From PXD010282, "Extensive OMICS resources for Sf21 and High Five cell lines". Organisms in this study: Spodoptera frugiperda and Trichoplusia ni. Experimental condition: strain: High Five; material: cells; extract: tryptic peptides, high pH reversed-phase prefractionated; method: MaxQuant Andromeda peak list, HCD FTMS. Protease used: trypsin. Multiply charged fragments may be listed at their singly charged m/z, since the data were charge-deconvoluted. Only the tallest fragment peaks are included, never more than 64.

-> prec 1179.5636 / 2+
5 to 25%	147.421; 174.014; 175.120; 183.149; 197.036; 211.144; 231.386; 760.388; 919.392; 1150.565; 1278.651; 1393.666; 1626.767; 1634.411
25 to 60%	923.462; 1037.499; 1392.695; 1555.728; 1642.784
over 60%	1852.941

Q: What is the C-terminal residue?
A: Arginine [R].

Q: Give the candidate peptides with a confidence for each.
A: SSTETPLSYNQLNYNETLQR
Confidence: 99%
Other contenders: n/a

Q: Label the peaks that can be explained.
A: y1 at 175.120, y6 at 760.388, y7 at 923.462, y8 at 1037.499, y9 at 1150.565, y10 at 1278.651, y11 at 1392.695, y12 at 1555.728, y13 at 1642.784, y15 at 1852.941, PL-CO internal at 183.149, PL internal at 211.144

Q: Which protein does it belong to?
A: Period circadian protein (LOC118261937, A0A9R0CTN6, Spodoptera frugiperda), residues 555 to 574; the same sequence is also encoded elsewhere (other genes: 1).

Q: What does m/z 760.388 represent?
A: The ion y6 gives the peak at m/z 760.388; it corresponds to the last 6 residues (NETLQR), charge 1+.

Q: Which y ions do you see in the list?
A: y1, y6, y7, y8, y9, y10, y11, y12, y13 and y15.

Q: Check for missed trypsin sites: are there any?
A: It has none.